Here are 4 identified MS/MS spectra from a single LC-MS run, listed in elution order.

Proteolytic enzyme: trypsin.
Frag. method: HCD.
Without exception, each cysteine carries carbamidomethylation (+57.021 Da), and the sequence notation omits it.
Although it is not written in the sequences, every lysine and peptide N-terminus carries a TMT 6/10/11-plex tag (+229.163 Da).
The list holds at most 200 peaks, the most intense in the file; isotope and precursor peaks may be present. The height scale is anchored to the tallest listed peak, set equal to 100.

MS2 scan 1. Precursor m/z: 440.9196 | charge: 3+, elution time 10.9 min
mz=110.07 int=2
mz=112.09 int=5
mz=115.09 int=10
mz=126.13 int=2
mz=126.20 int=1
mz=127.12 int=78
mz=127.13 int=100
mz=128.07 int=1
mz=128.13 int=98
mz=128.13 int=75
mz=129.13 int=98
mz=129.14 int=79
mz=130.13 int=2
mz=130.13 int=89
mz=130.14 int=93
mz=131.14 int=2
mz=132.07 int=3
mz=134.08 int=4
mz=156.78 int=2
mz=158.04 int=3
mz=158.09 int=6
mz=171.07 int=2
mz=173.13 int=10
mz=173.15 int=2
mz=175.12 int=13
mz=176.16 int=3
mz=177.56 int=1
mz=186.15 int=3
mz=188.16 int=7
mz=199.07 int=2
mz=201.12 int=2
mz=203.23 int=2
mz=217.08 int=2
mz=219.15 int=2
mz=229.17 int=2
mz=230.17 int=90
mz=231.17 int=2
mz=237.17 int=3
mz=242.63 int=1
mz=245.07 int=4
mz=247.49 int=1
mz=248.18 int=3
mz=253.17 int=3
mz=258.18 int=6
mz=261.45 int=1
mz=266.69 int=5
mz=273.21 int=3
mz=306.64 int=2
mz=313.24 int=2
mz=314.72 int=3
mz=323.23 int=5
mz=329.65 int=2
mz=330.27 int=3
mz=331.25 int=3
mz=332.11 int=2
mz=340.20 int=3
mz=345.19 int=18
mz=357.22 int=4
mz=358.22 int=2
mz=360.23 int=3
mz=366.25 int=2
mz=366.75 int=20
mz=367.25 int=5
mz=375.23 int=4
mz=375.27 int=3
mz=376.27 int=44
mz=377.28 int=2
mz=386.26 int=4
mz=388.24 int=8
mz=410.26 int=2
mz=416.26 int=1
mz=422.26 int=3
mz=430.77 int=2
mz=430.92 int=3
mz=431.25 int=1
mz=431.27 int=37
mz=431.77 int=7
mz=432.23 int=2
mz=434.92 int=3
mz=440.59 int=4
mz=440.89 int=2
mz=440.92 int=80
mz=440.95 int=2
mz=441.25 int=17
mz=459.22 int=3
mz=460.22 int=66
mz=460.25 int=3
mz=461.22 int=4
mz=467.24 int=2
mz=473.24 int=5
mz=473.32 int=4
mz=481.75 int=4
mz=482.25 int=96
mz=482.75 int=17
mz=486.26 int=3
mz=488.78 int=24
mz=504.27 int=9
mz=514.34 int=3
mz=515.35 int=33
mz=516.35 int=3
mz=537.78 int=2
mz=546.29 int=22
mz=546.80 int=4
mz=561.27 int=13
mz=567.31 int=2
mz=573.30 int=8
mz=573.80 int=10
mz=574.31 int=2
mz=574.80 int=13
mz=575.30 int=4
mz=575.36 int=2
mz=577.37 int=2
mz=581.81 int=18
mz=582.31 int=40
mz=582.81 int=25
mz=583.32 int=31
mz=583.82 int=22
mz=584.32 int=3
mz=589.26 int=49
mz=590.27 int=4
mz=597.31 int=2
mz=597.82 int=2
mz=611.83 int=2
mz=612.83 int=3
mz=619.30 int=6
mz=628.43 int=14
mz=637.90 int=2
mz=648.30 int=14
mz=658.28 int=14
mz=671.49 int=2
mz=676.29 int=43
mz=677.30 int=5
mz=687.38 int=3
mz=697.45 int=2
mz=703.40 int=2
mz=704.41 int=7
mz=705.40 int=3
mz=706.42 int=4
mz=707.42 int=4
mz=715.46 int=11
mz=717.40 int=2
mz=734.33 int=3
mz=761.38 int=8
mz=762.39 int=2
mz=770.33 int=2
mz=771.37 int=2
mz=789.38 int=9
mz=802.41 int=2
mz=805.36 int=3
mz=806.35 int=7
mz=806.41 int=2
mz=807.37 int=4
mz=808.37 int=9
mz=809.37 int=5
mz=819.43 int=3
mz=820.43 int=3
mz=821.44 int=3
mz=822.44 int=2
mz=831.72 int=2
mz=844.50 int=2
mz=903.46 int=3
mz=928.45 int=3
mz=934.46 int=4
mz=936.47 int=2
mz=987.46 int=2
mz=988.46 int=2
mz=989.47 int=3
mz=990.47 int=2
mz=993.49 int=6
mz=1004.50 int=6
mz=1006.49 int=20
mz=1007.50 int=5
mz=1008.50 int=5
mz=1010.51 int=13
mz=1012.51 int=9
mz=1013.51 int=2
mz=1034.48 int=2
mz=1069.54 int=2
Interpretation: DDESLRK
P(correct): 99%
Precursor neutral mass: 1319.737 Da; Order taken from the database: none
Identified fragments:
127.13,reporter
128.13,reporter
129.13,reporter
130.14,reporter
230.17,intact tag
130.13,reporter
440.92,parent^3
129.14,reporter
127.12,reporter
128.13,reporter
460.22,b2
589.26,b3
376.27,y1
676.29,b4
431.27,y5^2
515.35,y2-NH3
488.78,y6^2
366.75,y4^2
345.19,b1
441.25,parent^3 M+1
648.30,a4
658.28,b4-H2O
628.43,y3-NH3
561.27,a3
715.46,y4-NH3
173.13,internal-SL-CO
789.38,b5
761.38,a5
431.77,y5^2 M+1
258.18,y2-NH3^2
677.30,b4 M+1
323.23,y3^2
473.24,b6^2
112.09,R-NH3 immonium
367.25,y4^2 M+1
266.69,y2^2
461.22,b2 M+1
590.27,b3 M+1
357.22,internal-SLR
245.07,internal-DE
422.26,y5-H2O^2
516.35,y2-NH3 M+1
486.26,internal-ESLR
434.92,parent-H2O^3
928.45,b6-NH3
314.72,y3-NH3^2
217.08,internal-ES
231.17,intact tag M+1
201.12,internal-SL
199.07,internal-ES-H2O
377.28,y1 M+1
844.50,y5-NH3
332.11,internal-DES
131.14,reporter
771.37,b5-H2O
130.13,reporter
432.23,a2
762.39,a5 M+1
126.13,reporter

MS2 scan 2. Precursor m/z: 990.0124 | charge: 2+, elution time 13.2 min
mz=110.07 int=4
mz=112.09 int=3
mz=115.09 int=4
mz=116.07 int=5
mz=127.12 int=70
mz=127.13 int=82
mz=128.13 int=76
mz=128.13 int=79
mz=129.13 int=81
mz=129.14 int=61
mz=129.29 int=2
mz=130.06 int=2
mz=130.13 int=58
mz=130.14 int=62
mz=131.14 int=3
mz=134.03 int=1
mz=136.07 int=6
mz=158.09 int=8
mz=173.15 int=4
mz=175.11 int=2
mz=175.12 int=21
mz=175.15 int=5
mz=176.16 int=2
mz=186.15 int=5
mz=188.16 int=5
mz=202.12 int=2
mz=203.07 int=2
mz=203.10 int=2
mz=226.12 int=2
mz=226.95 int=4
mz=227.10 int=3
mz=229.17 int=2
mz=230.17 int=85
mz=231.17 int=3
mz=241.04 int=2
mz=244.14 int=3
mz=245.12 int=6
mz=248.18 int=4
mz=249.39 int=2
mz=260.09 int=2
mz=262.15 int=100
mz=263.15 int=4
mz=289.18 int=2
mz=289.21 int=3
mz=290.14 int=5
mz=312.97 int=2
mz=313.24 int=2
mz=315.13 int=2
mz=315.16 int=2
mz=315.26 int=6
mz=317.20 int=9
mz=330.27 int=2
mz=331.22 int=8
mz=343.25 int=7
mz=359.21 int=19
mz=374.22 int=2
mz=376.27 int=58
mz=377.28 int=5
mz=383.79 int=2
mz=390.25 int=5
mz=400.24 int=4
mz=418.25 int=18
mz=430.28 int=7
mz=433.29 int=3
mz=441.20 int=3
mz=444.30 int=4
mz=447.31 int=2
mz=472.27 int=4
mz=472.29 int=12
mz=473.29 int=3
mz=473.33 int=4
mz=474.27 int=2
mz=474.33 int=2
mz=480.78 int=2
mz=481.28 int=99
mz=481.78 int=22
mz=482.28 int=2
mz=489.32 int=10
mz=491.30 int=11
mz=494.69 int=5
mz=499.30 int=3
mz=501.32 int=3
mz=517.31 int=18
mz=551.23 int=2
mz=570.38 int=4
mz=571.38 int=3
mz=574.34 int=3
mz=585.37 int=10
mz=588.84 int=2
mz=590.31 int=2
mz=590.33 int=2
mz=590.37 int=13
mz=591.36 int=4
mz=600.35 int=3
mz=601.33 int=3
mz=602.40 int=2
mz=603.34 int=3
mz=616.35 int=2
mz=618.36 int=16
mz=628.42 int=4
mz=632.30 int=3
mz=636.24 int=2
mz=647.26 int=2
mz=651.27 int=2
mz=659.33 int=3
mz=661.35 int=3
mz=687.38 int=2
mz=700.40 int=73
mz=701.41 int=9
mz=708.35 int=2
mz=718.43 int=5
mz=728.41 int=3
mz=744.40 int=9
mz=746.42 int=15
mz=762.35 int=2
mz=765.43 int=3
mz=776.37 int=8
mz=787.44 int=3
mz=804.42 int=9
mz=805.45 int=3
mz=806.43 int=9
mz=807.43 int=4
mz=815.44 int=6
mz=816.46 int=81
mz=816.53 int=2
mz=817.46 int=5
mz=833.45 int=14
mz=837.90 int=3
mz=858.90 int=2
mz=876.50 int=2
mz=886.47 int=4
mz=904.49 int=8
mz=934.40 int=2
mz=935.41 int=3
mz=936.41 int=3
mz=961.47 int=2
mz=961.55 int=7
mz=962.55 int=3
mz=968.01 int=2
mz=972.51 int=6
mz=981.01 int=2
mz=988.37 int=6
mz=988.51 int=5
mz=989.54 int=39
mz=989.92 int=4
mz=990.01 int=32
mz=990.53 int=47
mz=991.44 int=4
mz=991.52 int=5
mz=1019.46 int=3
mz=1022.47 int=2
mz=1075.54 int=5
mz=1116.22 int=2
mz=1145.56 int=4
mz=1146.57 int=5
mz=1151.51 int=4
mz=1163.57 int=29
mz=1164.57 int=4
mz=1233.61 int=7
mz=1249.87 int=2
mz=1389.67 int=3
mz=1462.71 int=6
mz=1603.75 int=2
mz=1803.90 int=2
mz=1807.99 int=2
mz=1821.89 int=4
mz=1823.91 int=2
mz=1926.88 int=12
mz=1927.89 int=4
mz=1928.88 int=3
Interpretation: STVTQSASGDPEVDK
P(correct): 99%
Precursor neutral mass: 1978.010 Da; Order taken from the database: S8-D10, P11-E12
Identified fragments:
230.17,intact tag
127.13,reporter
129.13,reporter
816.46,y5
128.13,reporter
128.13,reporter
127.12,reporter
130.14,reporter
129.14,reporter
130.13,reporter
376.27,y1
990.01,parent^2
1163.57,b10
517.31,b3
418.25,b2
618.36,b4
746.42,b5
833.45,b6
590.37,y3
491.30,y2
489.32,a3
317.20,b1
904.49,b7
1233.61,y10
1462.71,y12
815.44,b6-H2O
1075.54,y8
1146.57,y9
377.28,y1 M+1
817.46,y5 M+1
390.25,a2
718.43,a5
1145.56,b10-H2O
1164.57,b10 M+1
591.36,y3 M+1
400.24,b2-H2O
886.47,b7-H2O
289.21,a1
131.14,reporter
499.30,b3-H2O
473.29,y2-H2O
728.41,b5-H2O
1389.67,b12
600.35,b4-H2O
805.45,a6
441.20,internal-DPEV
231.17,intact tag M+1
1603.75,b14
876.50,a7
474.27,y2-NH3
981.01,parent-H2O^2
260.09,internal-SGD

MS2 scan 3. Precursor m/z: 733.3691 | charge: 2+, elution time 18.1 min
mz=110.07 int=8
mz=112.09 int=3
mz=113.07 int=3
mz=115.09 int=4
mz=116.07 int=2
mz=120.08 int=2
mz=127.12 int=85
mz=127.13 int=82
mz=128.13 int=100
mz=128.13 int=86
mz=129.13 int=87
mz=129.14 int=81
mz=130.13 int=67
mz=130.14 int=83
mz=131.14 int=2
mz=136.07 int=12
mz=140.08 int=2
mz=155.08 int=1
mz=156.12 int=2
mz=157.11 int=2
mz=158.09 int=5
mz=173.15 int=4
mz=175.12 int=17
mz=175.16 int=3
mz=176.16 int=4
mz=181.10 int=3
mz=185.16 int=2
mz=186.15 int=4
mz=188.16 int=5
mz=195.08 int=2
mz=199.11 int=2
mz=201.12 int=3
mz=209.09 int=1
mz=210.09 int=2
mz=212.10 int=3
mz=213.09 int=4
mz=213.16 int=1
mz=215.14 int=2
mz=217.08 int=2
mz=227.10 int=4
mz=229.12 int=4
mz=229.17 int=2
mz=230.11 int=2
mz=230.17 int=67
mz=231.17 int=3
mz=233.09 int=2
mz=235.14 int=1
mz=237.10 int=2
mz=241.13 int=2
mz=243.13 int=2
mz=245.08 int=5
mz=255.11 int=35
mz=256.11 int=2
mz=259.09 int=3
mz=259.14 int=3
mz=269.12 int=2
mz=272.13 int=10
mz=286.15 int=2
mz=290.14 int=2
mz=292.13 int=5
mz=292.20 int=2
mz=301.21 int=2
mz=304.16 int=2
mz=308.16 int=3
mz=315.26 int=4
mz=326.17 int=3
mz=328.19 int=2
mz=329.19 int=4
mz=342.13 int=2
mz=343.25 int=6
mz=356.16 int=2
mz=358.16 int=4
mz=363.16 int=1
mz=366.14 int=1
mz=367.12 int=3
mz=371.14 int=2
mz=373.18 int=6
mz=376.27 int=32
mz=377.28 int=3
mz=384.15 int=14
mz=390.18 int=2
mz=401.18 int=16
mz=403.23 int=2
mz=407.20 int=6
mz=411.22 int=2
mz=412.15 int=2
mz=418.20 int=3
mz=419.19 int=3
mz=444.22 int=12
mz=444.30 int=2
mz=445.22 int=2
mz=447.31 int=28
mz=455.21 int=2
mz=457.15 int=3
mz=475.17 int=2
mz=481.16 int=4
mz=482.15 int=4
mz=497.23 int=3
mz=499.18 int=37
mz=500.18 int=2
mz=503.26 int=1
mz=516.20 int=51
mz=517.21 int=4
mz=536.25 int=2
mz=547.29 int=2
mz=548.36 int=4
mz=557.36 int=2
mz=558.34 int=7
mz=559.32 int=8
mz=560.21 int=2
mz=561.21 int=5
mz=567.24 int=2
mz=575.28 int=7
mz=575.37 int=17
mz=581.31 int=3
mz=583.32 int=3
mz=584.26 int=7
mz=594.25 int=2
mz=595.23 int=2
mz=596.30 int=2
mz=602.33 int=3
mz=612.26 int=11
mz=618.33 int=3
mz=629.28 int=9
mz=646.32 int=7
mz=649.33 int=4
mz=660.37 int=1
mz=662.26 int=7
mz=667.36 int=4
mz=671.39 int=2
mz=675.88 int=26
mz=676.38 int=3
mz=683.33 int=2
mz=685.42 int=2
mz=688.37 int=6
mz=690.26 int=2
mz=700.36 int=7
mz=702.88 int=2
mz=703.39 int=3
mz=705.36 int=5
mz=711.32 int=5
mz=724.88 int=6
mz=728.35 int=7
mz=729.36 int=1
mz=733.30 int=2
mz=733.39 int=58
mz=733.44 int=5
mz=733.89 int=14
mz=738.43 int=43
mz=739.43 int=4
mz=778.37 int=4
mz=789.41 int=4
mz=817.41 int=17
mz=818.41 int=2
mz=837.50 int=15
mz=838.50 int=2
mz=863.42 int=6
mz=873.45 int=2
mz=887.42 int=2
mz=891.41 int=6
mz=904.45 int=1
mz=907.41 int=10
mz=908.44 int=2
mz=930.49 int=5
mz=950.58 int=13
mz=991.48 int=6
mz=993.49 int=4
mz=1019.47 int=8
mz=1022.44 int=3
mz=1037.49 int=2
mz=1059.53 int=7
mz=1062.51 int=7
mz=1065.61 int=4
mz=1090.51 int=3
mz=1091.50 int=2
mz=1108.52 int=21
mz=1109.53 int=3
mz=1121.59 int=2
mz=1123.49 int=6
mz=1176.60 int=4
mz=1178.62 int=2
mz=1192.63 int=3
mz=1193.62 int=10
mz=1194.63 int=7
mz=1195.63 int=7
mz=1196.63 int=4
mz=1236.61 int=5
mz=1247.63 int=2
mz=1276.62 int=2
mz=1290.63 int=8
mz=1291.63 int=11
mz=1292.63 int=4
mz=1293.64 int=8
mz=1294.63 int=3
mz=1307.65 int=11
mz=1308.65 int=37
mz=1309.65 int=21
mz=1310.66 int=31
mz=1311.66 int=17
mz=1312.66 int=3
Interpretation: LTDEEIEMTR
P(correct): 90%
Precursor neutral mass: 1464.724 Da; Order taken from the database: M8-T9
Identified fragments:
128.13,reporter
129.13,reporter
128.13,reporter
127.12,reporter
130.14,reporter
127.13,reporter
129.14,reporter
130.13,reporter
230.17,intact tag
817.41,b5
175.12,y1
1291.63,b9
907.41,y7
559.32,b3
1059.53,b7
688.37,b4
407.20,y3
1123.49,y9
343.25,b1
930.49,b6
158.09,y1-NH3
1292.63,b9 M+1
315.26,a1
649.33,y5
789.41,a5
778.37,y6
112.09,R-NH3 immonium
259.14,y2-NH3
1022.44,y8
231.17,intact tag M+1
444.30,b2
818.41,b5 M+1
157.11,y1-H2O
536.25,y4
131.14,reporter
390.18,y3-NH3
660.37,a4

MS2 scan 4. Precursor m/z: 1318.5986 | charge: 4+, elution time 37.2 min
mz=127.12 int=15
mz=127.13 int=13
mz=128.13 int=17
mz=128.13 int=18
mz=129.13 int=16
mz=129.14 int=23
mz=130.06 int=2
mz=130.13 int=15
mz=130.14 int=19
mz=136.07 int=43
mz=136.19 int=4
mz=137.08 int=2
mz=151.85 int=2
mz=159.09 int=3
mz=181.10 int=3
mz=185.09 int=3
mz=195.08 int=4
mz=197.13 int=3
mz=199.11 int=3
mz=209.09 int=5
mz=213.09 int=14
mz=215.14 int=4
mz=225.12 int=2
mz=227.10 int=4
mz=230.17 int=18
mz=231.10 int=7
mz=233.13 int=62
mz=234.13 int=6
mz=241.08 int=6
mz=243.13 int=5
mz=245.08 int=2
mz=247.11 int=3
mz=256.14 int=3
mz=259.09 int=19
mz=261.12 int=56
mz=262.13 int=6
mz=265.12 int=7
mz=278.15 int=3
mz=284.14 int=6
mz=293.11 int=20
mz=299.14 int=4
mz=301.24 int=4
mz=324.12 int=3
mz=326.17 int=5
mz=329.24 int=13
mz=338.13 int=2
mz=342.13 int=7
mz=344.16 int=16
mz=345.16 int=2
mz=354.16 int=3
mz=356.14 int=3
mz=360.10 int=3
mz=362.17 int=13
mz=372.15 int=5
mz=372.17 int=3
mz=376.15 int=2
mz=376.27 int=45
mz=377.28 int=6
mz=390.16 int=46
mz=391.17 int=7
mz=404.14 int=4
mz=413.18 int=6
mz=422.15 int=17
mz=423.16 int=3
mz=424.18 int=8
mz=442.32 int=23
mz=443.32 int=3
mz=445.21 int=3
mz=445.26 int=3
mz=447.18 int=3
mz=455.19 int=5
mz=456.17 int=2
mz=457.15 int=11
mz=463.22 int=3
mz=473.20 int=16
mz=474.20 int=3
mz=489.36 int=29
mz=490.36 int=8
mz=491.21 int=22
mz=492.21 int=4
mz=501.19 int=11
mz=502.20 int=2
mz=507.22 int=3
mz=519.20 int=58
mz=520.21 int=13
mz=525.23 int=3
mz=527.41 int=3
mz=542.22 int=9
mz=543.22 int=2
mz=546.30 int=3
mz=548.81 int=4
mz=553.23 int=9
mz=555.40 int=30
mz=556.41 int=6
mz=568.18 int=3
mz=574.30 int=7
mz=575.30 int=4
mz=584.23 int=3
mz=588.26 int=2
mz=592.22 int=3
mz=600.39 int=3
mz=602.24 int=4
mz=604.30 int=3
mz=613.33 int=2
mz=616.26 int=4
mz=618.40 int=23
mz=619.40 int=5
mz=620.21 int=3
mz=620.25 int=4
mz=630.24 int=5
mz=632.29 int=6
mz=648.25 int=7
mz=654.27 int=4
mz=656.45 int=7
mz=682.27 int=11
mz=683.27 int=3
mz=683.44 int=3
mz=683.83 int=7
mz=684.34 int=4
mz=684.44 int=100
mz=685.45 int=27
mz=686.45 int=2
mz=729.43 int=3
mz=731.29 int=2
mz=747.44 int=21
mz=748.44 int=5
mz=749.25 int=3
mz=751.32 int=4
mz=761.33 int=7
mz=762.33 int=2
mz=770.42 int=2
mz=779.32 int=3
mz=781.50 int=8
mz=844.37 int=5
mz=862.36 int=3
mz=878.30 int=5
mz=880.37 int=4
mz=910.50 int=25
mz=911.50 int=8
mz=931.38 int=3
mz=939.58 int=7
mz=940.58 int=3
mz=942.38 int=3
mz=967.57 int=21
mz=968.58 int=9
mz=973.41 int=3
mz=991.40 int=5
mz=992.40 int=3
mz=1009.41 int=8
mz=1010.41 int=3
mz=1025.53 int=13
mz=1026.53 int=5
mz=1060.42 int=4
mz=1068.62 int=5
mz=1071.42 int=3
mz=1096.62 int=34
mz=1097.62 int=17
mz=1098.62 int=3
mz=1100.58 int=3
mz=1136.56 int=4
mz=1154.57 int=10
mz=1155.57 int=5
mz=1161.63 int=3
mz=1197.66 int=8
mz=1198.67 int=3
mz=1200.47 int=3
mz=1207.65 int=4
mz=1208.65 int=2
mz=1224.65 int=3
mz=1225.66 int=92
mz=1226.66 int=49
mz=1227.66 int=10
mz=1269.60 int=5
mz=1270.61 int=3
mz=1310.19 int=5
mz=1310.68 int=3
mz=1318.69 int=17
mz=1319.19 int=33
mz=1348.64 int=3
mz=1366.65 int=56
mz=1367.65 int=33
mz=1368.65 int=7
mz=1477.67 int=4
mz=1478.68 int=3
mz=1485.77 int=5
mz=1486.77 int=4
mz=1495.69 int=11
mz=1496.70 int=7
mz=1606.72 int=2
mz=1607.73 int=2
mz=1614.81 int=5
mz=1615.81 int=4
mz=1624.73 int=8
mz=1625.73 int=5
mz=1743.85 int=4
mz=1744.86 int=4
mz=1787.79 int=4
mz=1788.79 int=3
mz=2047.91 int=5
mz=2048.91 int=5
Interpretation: VLIEPWEEPYEELETEPYTEPYEEPYYEEPDEDYEEIK
P(correct): 99%
Precursor neutral mass: 5270.365 Da; Order taken from the database: P9-Y10, L13-E24, P25-Y26
Identified fragments:
684.44,b4
1225.66,b8
233.13,internal-PY-CO
519.20,internal-EEPY
261.12,internal-PY
1366.65,y9
1226.66,b8 M+1
390.16,internal-EPY
376.27,y1
136.07,Y immonium
1096.62,b7
1367.65,y9 M+1
555.40,b3
489.36,y2
685.45,b4 M+1
910.50,y5
618.40,y3
442.32,b2
129.14,reporter
491.21,internal-TEPY
747.44,y4
967.57,b6
293.11,internal-YE
130.14,reporter
259.09,internal-EE
128.13,reporter
230.17,intact tag
128.13,reporter
1097.62,b7 M+1
422.15,internal-YEE
344.16,internal-PYT-H2O
129.13,reporter
127.12,reporter
130.13,reporter
213.09,internal-PD
329.24,b1
1025.53,y6
520.21,internal-EEPY M+1
127.13,reporter
362.17,internal-PYT
457.15,internal-PDED
1495.69,y10
682.27,internal-PYYEE
1154.57,y7
1227.66,b8 M+2
542.22,internal-EPWE
553.23,internal-EPYY
968.58,b6 M+1
781.50,b5
911.50,y5 M+1
424.18,internal-PYY
1624.73,y11
1197.66,a8
490.36,y2 M+1
656.45,a4
231.10,internal-ET
265.12,internal-YT
342.13,internal-EPD
1368.65,y9 M+2
761.33,internal-PYEELE
1496.70,y10 M+1
683.83,y9^2
939.58,a6
391.17,internal-EPY M+1
241.08,internal-EE-H2O
377.28,y1 M+1
632.29,internal-PYEEL
556.41,b3 M+1
413.18,internal-EPW
262.13,internal-PY M+1
234.13,internal-PY-CO M+1
284.14,internal-PW
243.13,internal-IE
1625.73,y11 M+1
748.44,y4 M+1
1269.60,y8
1026.53,y6 M+1
1485.77,b10
372.15,internal-EPY-H2O
1155.57,y7 M+1
2048.91,y14 M+1
209.09,internal-EP-H2O
1614.81,b11
2047.91,y14
1068.62,a7
619.40,y3 M+1
1743.85,b12
1207.65,b8-H2O
1744.86,b12 M+1
1787.79,y12
751.32,internal-PYTEPY
1615.81,b11 M+1
404.14,internal-YEE-H2O
227.10,internal-EP
301.24,a1
492.21,internal-TEPY M+1
215.14,internal-IE-CO
1486.77,b10 M+1
1477.67,y10-H2O
1136.56,y7-H2O
616.26,internal-PYEEP
185.09,internal-PD-CO
1198.67,a8 M+1
356.14,internal-EEP
779.32,internal-PYEEPY
729.43,y4-H2O
683.27,internal-PYYEE M+1
1098.62,b7 M+2
600.39,y3-H2O
360.10,internal-DED
1478.68,y10-H2O M+1
247.11,internal-YT-H2O
443.32,b2 M+1
1348.64,y9-H2O
620.21,internal-PDEDY
1788.79,y12 M+1
199.11,internal-EP-CO
159.09,W immonium
527.41,a3
354.16,internal-EEL-H2O
940.58,a6 M+1
423.16,internal-YEE M+1
372.17,internal-EEL
256.14,internal-PW-CO
1270.61,y8 M+1
324.12,internal-EPD-H2O
225.12,internal-IE-H2O
456.17,internal-YYE
686.45,b4 M+2
1606.72,y11-H2O
245.08,internal-DE
338.13,internal-EEP-H2O
1208.65,b8-H2O M+1
345.16,internal-PYT-H2O M+1
762.33,internal-PYEELE M+1
137.08,Y immonium M+1
543.22,internal-EPWE M+1
588.26,internal-PYTEP
1607.73,y11-H2O M+1